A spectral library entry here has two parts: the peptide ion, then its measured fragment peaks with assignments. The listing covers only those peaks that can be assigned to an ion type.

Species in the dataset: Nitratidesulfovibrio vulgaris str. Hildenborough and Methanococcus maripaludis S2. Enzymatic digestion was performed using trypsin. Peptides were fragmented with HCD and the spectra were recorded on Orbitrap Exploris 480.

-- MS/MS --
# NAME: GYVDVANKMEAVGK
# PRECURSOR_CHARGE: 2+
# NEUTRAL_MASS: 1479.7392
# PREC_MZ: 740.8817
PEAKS
• 947.50 — 100.0 = y9
• 221.09 — 97.2 = b2
• 1161.59 — 89.5 = y11
• 204.14 — 88.3 = y2
• 129.10 — 67.1 = y1-H2O
• 193.10 — 62.7 = a2
• 876.46 — 55.3 = y8
• 630.84 — 51.3 = y12^2+
• 435.19 — 50.8 = b4
• 147.11 — 50.6 = y1
• 523.79 — 38.9 = y10^2+
• 104.05 — 37.4 = imm M
• 1178.55 — 32.2 = b11
• 1260.65 — 28.9 = y12
• 634.32 — 28.5 = y6
• 581.30 — 28.4 = y11^2+
• 136.08 — 27.7 = imm Y
• 534.26 — 25.7 = b5
• 374.24 — 24.4 = y4
How sure: 0.99

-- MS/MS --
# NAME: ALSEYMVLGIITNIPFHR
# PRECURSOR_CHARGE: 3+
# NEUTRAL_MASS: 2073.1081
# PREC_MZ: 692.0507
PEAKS
• 556.30 — 100.0 = y4
• 157.13 — 96.9 = a2
• 1167.67 — 63.4 = y10
• 997.56 — 59.9 = y8
• 884.48 — 58.3 = y7
• 185.13 — 41.4 = b2
• 1280.75 — 33.2 = y11
• 380.15 — 31.9 = internal-SEY
• 783.43 — 26.8 = y6
• 217.08 — 18.5 = internal-SE
• 136.08 — 15.6 = imm Y
• 669.39 — 15.3 = y5
• 511.19 — 14.5 = internal-SEYM
• 295.11 — 13.5 = internal-YM
• 1110.65 — 13.2 = y9
• 640.88 — 11.6 = y11^2+
• 175.12 — 11.4 = y1
• 394.18 — 10.8 = internal-YMV
• 120.08 — 10.7 = imm F
• 272.16 — 9.2 = b3
• 254.15 — 8.8 = b3-H2O
• 584.34 — 8.7 = y10^2+
• 383.19 — 8.7 = b4-H2O
• 1379.82 — 8.3 = y12
• 189.09 — 8.2 = internal-SE-CO
• 401.22 — 7.5 = internal-MVLG
• 284.20 — 7.3 = internal-LGI
• 837.47 — 6.8 = y14^2+
• 539.28 — 6.8 = y4-NH3
• 690.41 — 6.7 = y12^2+
• 499.29 — 6.7 = y8^2+
• 231.12 — 6.1 = internal-MV
• 945.50 — 5.8 = y16^2+
• 278.65 — 5.6 = y4^2+
How sure: 0.99

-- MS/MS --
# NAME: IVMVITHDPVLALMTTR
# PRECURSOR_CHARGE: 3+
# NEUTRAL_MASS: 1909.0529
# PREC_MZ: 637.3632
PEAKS
• 185.17 — 100.0 = a2
• 1001.58 — 78.7 = y9
• 692.37 — 59.1 = y6
• 213.16 — 58.3 = b2
• 849.46 — 53.6 = y15^2+
• 805.46 — 52.9 = y7
• 508.26 — 49.3 = y4
• 621.34 — 44.7 = y5
• 1116.61 — 33.0 = y10
• 1105.61 — 30.1 = b10
• 909.49 — 26.2 = b8
• 110.07 — 25.3 = imm H
• 627.34 — 23.5 = y11^2+
• 377.22 — 21.7 = y3
• 354.14 — 18.2 = internal-THD
• 344.20 — 17.2 = b3
• 677.86 — 16.5 = y12^2+
• 253.09 — 16.4 = internal-HD
• 175.12 — 16.2 = y1
• 503.77 — 16.0 = b9^2+
• 1253.67 — 15.6 = y11
• 104.05 — 15.2 = imm M
• 203.12 — 15.1 = internal-VM-CO
• 231.12 — 15.1 = internal-VM
• 899.00 — 14.6 = y16^2+
• 467.22 — 14.5 = internal-ITHD
How sure: 0.99

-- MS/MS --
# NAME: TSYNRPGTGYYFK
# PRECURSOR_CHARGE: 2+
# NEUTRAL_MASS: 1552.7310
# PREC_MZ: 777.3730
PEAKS
• 1260.57 — 100.0 = b11
• 136.08 — 84.9 = imm Y
• 294.18 — 84.4 = y2
• 1097.51 — 82.2 = b10
• 147.11 — 66.6 = y1
• 1232.58 — 57.3 = a11
• 120.08 — 53.3 = imm F
• 129.10 — 49.8 = y1-H2O
• 1407.64 — 41.4 = b12
• 932.45 — 40.0 = y8
• 622.30 — 39.8 = b5
• 768.37 — 38.7 = p-H2O^2+
• 1379.64 — 35.5 = a12
• 457.25 — 31.0 = y3
• 130.09 — 30.3 = y1-NH3
• 1069.51 — 29.0 = a10
• 934.44 — 26.2 = b9
• 549.26 — 20.2 = b10^2+
• 726.85 — 19.4 = y12^2+
• 683.34 — 19.2 = y11^2+
• 630.78 — 13.1 = b11^2+
• 276.17 — 12.0 = y2-H2O
• 1365.67 — 11.7 = y11
• 189.09 — 11.4 = b2
• 1202.60 — 10.9 = y10
• 161.09 — 9.6 = a2
How sure: 0.90

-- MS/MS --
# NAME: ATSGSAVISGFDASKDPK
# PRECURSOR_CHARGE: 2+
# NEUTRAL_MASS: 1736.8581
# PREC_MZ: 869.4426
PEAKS
• 244.17 — 100.0 = y2
• 1051.51 — 76.0 = y10
• 1164.59 — 74.7 = y11
• 1494.71 — 60.8 = b16
• 1263.66 — 31.2 = y12
• 964.47 — 29.9 = y9
• 574.28 — 25.3 = b7
• 457.21 — 23.5 = b6-H2O
• 556.27 — 23.4 = b7-H2O
• 475.21 — 19.6 = b6
• 129.10 — 16.4 = y1-H2O
• 1334.70 — 12.8 = y13
• 645.36 — 12.2 = y6
• 860.43 — 11.7 = p-H2O^2+
• 402.20 — 11.5 = internal-DASK
• 783.40 — 9.9 = y16^2+
• 386.17 — 8.8 = b5-H2O
• 687.37 — 8.1 = b8
• 760.39 — 8.0 = y7
• 226.16 — 7.7 = y2-H2O
• 669.36 — 7.3 = b8-H2O
• 404.18 — 7.0 = b5
• 546.29 — 6.6 = a7
• 147.11 — 6.4 = y1
• 907.46 — 6.0 = y8
How sure: 0.99